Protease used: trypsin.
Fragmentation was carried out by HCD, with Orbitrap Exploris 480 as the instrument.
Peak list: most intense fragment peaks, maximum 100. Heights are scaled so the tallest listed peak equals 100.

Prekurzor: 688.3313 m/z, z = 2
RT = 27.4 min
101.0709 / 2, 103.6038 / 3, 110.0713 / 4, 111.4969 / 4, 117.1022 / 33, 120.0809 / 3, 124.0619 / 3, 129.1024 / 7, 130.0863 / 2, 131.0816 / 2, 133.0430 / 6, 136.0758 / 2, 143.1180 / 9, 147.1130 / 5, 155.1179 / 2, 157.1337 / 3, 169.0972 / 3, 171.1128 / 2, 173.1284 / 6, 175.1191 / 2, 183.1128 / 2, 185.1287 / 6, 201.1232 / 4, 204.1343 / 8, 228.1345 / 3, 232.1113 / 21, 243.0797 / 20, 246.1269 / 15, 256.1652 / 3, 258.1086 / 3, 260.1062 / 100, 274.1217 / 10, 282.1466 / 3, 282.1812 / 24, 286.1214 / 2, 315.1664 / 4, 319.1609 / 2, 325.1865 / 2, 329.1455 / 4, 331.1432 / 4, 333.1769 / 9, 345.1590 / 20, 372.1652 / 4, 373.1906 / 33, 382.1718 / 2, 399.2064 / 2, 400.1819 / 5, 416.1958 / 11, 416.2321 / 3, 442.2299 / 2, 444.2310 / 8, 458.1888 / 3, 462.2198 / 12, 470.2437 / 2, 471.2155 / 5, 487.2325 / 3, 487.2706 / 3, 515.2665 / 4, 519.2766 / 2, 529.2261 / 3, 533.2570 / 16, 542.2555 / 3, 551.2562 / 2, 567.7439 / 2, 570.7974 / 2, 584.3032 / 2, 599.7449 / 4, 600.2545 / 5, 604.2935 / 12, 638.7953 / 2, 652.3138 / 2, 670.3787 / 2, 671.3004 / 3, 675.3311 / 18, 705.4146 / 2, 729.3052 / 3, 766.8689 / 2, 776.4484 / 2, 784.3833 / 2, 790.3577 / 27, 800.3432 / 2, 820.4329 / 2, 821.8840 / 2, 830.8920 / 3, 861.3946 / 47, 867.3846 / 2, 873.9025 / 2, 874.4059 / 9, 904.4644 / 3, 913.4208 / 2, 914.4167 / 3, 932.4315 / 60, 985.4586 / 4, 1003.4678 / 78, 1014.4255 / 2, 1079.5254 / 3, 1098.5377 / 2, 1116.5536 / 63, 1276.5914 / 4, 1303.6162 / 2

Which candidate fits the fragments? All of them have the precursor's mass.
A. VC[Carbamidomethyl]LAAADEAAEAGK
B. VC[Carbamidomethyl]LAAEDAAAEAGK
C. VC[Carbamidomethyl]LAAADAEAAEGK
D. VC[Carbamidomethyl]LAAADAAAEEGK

Option D. The b and y ion matches total 14 for A, 12 for B, 16 for C and 18 for D.

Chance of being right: 99%
What each peak is:
| m/z | ion |
|---|---|
| 147.1130 | y1 |
| 204.1343 | y2 |
| 333.1769 | y3 |
| 462.2198 | y4 |
| 533.2570 | y5 |
| 604.2935 | y6 |
| 675.3311 | y7 |
| 790.3577 | y8 |
| 861.3946 | y9 |
| 932.4315 | y10 |
| 1003.4678 | y11 |
| 1116.5536 | y12 |
| 1276.5914 | y13 |
| 638.7953 | y13^2+ |
| 260.1062 | b2 |
| 373.1906 | b3 |
| 444.2310 | b4 |
| 515.2665 | b5 |
| 129.1024 | y1-H2O |
| 130.0863 | y1-NH3 |
| 315.1664 | y3-H2O |
| 914.4167 | y10-H2O |
| 985.4586 | y11-H2O |
| 1098.5377 | y12-H2O |
| 232.1113 | a2 |
| 416.2321 | a4 |
| 487.2706 | a5 |
| 157.1337 | internal-LA-CO |
| 185.1287 | internal-LA |
| 246.1269 | internal-C[Carbamidomethyl]L-CO |
| 256.1652 | internal-LAA |
| 258.1086 | internal-AAD |
| 274.1217 | internal-C[Carbamidomethyl]L |
| 329.1455 | internal-AAAD |
| 345.1590 | internal-C[Carbamidomethyl]LA |
| 416.1958 | internal-C[Carbamidomethyl]LAA |
| 133.0430 | immonium C(cam) |